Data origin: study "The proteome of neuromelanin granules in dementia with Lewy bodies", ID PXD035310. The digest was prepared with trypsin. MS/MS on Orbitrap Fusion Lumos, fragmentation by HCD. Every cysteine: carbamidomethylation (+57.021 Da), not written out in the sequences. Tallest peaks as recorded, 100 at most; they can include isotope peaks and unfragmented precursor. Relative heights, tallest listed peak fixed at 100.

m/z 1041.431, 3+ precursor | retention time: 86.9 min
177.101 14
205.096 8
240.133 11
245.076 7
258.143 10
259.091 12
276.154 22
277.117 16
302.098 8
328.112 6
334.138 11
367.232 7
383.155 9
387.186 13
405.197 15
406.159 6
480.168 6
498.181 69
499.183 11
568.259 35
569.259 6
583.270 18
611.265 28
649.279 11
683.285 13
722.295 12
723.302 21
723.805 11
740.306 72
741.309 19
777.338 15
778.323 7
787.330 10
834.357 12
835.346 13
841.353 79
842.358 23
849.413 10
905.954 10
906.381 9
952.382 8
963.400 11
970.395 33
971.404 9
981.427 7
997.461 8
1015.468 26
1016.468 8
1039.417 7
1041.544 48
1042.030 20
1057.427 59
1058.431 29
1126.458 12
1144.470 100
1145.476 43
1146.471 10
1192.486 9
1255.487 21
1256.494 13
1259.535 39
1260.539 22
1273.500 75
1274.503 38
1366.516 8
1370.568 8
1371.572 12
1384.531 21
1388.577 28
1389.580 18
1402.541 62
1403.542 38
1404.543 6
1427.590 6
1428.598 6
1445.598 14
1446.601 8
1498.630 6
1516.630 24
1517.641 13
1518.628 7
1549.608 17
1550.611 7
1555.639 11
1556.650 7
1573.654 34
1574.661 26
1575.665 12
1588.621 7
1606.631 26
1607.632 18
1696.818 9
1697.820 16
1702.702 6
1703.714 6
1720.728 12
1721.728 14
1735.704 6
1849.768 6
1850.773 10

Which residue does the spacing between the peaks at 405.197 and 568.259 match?
Spacing 163.062 -> tyrosine (Y), residue mass 163.063.

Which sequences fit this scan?
(-17.03)-QGVDDIEKFEDEGAGFEESSETGDYEEK
Confidence: 99%

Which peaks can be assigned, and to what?
int. GF-CO = 177.101, int. GF = 205.096, a3 = 240.133, int. ED = 245.076, y2-H2O = 258.143, int. EE = 259.091, y2 = 276.154, int. FE = 277.117, int. DEG = 302.098, int. GFE = 334.138, b4 = 383.155, y3-H2O = 387.186, y3 = 405.197, int. FEE = 406.159, b5-H2O = 480.168, b5 = 498.181, b5 isotope = 499.183, y4 = 568.259, y4 isotope = 569.259, a6 = 583.270, b6 = 611.265, y5 = 683.285, b7-H2O = 722.295, b13++ = 723.302, b13++ isotope = 723.805, b7 = 740.306, b7 isotope = 741.309, b15-H2O++ = 778.323, b15++ = 787.330, y7 = 841.353, y7 isotope = 842.358, y8-H2O = 952.382, y8 = 970.395, y8 isotope = 971.404, b9-H2O = 997.461, b9 = 1015.468, b9 isotope = 1016.468, y9-H2O = 1039.417, y9 = 1057.427, y9 isotope = 1058.431, y10-H2O = 1126.458, y11-H2O = 1255.487, y11-H2O isotope = 1256.494, b11 = 1259.535, b11 isotope = 1260.539, y11 = 1273.500, y11 isotope = 1274.503, y24++ = 1370.568, y12-H2O = 1384.531, b12 = 1388.577, b12 isotope = 1389.580, y12 = 1402.541, y12 isotope = 1403.542, y12 2nd isotope = 1404.543, b13-H2O = 1427.590, b13-H2O isotope = 1428.598, b13 = 1445.598, b13 isotope = 1446.601, b14-H2O = 1498.630, b14 = 1516.630, b14 isotope = 1517.641, y13 = 1549.608, y13 isotope = 1550.611, b15-H2O = 1555.639, b15-H2O isotope = 1556.650, b15 = 1573.654, b15 isotope = 1574.661, b15 2nd isotope = 1575.665, y14-H2O = 1588.621, y14 = 1606.631, y14 isotope = 1607.632, b16-H2O = 1702.702, b16-H2O isotope = 1703.714, b16 = 1720.728, b16 isotope = 1721.728, b17 = 1849.768, b17 isotope = 1850.773

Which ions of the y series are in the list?
y2, y3, y4, y5, y7, y8, y9, y11, y12, y13, y14 and y24.

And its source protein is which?
Microtubule-associated protein 1B (MAP1B, P46821), residues 918 to 945.